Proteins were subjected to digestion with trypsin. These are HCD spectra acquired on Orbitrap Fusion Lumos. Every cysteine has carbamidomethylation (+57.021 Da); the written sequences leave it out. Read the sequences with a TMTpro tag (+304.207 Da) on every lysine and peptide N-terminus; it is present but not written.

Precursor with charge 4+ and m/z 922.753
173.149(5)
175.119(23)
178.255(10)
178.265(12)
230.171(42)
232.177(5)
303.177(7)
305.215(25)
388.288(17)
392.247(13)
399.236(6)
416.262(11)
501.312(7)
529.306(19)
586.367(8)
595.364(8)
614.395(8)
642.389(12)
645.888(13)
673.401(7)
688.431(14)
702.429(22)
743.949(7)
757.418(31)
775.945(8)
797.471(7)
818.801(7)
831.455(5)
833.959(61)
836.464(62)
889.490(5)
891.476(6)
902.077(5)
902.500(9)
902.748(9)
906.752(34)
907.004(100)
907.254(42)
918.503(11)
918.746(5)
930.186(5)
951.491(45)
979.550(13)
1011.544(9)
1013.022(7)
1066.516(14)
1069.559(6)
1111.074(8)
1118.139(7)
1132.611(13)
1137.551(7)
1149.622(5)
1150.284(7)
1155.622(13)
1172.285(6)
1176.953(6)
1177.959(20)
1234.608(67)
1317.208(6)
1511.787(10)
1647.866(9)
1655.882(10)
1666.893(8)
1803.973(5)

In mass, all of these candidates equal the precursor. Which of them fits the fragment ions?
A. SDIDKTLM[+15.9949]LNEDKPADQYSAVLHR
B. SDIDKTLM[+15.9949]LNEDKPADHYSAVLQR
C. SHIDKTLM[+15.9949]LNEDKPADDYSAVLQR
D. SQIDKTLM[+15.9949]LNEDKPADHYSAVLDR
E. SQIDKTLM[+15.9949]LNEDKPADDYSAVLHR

C, sequence SHIDKTLM[+15.9949]LNEDKPADDYSAVLQR.

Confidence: very high, 99%
Labelled peaks: 175.119 y1, 303.177 y2, 305.215 whole tag, 392.247 b1, 399.236 y3-NH3, 416.262 y3, 501.312 a2, 529.306 b2, 586.367 y5, 595.364 b5^2, 614.395 a3, 642.389 b3, 645.888 b6^2, 673.401 y6, 702.429 b7^2, 757.418 b4, 775.945 b8^2, 818.801 b13^3, 833.959 y12^2, 836.464 y7, 891.476 y13^2, 906.752 precursor-CH4SO^4, 907.004 precursor-CH4SO^4 isotope, 907.254 precursor-CH4SO^4 2nd isotope, 918.503 precursor-NH3^4, 918.746 precursor-NH3^4 isotope, 951.491 y8, 1011.544 b12^2, 1013.022 y15^2, 1066.516 y9, 1069.559 y16^2, 1137.551 y10, 1234.608 y11